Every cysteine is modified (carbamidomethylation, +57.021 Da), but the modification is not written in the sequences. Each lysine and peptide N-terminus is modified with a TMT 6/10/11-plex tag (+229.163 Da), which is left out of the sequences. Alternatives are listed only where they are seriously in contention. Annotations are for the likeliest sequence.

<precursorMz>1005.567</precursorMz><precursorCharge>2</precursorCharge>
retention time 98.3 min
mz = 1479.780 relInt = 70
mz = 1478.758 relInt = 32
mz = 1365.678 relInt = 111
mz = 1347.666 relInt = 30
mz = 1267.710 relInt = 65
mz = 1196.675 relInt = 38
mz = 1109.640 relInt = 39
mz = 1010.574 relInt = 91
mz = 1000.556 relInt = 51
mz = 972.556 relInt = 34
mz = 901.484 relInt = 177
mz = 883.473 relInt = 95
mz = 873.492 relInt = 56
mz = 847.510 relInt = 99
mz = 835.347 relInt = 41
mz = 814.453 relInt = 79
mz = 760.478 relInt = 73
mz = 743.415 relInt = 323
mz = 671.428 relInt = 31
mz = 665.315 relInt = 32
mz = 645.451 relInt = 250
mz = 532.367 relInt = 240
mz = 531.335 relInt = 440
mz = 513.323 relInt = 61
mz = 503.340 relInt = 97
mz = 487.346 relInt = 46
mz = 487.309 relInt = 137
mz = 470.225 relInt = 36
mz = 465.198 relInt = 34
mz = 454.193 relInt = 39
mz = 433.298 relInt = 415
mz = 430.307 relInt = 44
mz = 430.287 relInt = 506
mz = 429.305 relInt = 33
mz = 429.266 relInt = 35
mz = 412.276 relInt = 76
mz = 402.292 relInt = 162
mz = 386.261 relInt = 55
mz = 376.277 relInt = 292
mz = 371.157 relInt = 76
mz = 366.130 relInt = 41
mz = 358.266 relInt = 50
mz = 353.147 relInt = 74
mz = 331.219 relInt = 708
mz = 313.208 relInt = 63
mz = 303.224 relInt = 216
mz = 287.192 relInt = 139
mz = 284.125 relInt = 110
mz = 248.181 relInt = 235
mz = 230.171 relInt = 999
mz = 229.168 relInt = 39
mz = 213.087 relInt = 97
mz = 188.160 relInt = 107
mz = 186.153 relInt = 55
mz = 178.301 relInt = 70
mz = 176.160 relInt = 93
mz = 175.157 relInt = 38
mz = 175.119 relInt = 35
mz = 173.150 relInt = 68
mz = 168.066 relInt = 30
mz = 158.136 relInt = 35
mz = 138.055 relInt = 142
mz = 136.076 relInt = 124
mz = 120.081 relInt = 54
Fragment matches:
230.171	tag ion
331.219	b1+
430.287	b2+
531.335	b3+
433.298	y2+
743.415	b5+
376.277	y1+
645.451	y4+
532.367	y3+
303.224	a1+
901.484	b7+
402.292	a2+
136.076	imm(Y)
1365.678	b11+
284.125	int. PDA
847.510	y6+
503.340	a3+
213.087	int. PD
883.473	b7-H2O+
1010.574	y7+
814.453	b6+
371.157	int. PDAS
412.276	b2-H2O+
760.478	y5+
1479.780	y12+
1267.710	y10+
513.323	b3-H2O+
873.492	a7+
1000.556	b8+
358.266	y1-H2O+
366.130	int. YSD
1109.640	y8+
1196.675	y9+
470.225	int. PDASV
972.556	a8+
465.198	int. VYSD
1478.758	b12+
1347.666	b11-H2O+
Rank 1: TVTPDASVYSDIVGK
Posterior probability: 99%
Formula: C84[13C]8H150N18[15N]2O29
Theoretical neutral mass: 2009.1087 Da
Intensity explained: 79%
From protein: TBC1 domain family member 24 (Tbc1d24, Q3UUG6)
Residues: 66-80
Measured neutral mass: 2009.119 Da

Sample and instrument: The sample was prepared from Mus musculus. Experimental condition: material: spinal cord, Triton X-100 insoluble fraction; extract: 0.5% Triton X-100 insoluble fraction. Proteins were cut into peptides with trypsin. Data acquired on Orbitrap Fusion Lumos.